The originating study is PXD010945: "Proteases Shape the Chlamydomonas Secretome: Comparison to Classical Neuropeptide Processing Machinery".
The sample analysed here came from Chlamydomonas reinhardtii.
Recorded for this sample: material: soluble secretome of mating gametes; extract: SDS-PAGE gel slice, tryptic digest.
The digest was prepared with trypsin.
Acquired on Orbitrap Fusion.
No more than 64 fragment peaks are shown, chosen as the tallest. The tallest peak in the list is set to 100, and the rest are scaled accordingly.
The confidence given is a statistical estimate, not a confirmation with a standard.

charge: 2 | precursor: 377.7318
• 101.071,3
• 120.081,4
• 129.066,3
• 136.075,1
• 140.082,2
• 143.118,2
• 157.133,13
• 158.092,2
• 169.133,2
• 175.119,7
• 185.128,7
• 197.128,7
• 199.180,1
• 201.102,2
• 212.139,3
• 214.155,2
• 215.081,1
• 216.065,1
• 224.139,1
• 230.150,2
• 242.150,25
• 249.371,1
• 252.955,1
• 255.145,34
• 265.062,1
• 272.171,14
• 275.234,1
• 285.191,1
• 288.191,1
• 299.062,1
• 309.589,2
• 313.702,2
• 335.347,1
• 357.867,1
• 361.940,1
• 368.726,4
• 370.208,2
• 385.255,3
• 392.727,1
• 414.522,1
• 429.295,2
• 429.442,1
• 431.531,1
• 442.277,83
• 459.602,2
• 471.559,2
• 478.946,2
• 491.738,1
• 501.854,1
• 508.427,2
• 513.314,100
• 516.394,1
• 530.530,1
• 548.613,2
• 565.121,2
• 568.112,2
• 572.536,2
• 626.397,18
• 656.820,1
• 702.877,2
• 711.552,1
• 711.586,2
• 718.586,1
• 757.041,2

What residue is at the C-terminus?
Residue: arginine (R).

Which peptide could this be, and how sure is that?
GALAGLPR
Match probability: 99%

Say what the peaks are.
175.119 -> y1 | 272.171 -> y2 | 385.255 -> y3 | 442.277 -> y4 | 513.314 -> y5 | 626.397 -> y6 | 313.702 -> y6++ | 129.066 -> b2 | 242.150 -> b3 | 370.208 -> b5 | 158.092 -> y1-NH3 | 255.145 -> y2-NH3 | 224.139 -> b3-H2O | 101.071 -> a2 | 214.155 -> a3 | 368.726 -> precursor-H2O++ | 157.133 -> int(AL-CO) | 185.128 -> int(AL)

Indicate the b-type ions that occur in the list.
b2, b3 and b5.

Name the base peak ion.
Assignment for m/z 513.314: y5, i.e. the last 5 residues (AGLPR), charge 1+.